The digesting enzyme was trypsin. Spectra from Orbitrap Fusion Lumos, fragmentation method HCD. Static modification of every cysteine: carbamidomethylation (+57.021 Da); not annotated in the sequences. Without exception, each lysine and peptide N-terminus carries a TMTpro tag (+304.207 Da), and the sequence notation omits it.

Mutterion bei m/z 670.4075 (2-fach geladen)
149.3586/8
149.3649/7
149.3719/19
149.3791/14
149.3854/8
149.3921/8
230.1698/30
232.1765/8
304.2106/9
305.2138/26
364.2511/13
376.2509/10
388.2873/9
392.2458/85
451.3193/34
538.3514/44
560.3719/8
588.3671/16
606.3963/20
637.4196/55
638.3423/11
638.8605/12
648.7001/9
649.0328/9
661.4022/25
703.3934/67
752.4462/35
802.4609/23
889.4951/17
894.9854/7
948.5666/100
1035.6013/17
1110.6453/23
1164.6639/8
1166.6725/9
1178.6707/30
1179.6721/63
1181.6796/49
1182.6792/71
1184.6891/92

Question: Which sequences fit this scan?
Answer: SPVDVSK 99%

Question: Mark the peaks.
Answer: 451.3193 is y1, 538.3514 is y2, 637.4196 is y3, 752.4462 is y4, 948.5666 is y6, 392.2458 is b1, 588.3671 is b3, 703.3934 is b4, 802.4609 is b5, 889.4951 is b6, 364.2511 is a1, 560.3719 is a3, 661.4022 is parent-H2O^2, 305.2138 is intact tag

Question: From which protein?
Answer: Lysine-specific demethylase 4A (KDM4A, O75164), residues 814 to 820.

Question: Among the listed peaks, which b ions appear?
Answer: b1, b3, b4, b5 and b6.

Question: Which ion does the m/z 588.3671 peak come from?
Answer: m/z 588.3671 is labelled b3, which refers to the first 3 residues (SPV), charge 1+.